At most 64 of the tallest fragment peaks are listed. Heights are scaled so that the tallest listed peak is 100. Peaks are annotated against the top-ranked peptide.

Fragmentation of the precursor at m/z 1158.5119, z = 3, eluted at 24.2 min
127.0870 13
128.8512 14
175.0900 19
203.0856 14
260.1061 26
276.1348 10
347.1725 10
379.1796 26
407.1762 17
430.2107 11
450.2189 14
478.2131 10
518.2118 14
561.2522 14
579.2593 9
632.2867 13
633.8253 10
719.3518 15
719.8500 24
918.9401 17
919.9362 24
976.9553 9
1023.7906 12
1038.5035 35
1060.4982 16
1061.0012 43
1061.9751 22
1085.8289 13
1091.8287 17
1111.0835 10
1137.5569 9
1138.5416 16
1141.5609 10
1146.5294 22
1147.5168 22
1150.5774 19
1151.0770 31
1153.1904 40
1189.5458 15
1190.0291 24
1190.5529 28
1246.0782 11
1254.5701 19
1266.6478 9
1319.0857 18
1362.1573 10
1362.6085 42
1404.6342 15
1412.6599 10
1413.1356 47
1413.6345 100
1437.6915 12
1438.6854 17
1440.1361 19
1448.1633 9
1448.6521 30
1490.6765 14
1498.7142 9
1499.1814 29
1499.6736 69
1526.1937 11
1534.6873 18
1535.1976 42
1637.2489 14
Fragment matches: 1137.5569 [y10] | 1437.6915 [y13 +GDK] | 719.3518 [y13^2] | 918.9401 [y17^2] | 1060.4982 [y20^2 +PAD] | 1189.5458 [y23^2 +SGN] | 203.0856 [b2 +AM] | 260.1061 [b3 +G] | 407.1762 [b4 +F] | 478.2131 [b5 +A] | 579.2593 [b6 +T] | 561.2522 [b6-H2O] | 632.2867 [b7-H2O] | 175.0900 [a2] | 379.1796 [a4] | 450.2189 [a5] | 719.8500 [y13^2 isotope] | 1438.6854 [y13 isotope]
Candidate sequences:
#1 AMGFATATSEESGNPADNAVDGDKSTRWC[Propionamide]AASGK (less likely)

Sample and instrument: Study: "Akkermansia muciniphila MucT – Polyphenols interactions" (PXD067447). Origin (species): Akkermansia muciniphila ATCC BAA-835. The digesting enzyme was trypsin. Mass spectrometer: Orbitrap Exploris 480. Fragmentation method: HCD.